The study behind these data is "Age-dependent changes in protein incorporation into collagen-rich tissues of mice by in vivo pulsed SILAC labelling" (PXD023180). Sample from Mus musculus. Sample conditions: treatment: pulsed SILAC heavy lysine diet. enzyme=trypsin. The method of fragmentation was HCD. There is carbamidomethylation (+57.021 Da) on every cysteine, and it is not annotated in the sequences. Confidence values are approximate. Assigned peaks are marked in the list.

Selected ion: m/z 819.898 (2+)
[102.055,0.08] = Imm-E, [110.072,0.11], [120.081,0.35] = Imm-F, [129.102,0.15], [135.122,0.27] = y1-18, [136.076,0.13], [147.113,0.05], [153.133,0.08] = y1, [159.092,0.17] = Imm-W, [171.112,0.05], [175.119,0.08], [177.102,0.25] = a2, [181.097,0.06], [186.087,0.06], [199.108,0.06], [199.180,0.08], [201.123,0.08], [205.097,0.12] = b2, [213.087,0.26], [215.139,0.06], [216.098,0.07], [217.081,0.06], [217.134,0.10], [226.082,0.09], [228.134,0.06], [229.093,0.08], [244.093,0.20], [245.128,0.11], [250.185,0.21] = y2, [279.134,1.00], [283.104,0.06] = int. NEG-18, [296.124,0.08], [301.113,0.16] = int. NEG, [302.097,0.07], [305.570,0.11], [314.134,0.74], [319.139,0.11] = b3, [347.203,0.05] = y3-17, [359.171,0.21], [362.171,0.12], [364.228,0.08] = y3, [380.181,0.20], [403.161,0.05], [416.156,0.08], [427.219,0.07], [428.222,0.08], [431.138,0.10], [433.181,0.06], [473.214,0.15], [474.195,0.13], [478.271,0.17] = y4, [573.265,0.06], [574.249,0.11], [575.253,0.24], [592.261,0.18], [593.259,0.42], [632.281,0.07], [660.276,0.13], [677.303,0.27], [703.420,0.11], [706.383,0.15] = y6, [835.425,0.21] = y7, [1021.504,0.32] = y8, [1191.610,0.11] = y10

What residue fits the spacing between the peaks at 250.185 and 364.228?
The distance between the peaks is 114.043, which fits the residue mass of asparagine (N), 114.043.

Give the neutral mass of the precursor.
Mass (neutral) 1637.781 Da, computed as (m/z − 1.00728) × 2.

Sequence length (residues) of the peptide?
Its length is 14 residues.

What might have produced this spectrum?
GFNEGLWEIDNNPK(+6) 0.99

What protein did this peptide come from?
PC4 and SFRS1-interacting protein (Psip1, Q99JF8), residues 76 to 89.

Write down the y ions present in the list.
y1, y2, y3, y4, y6, y7, y8 and y10.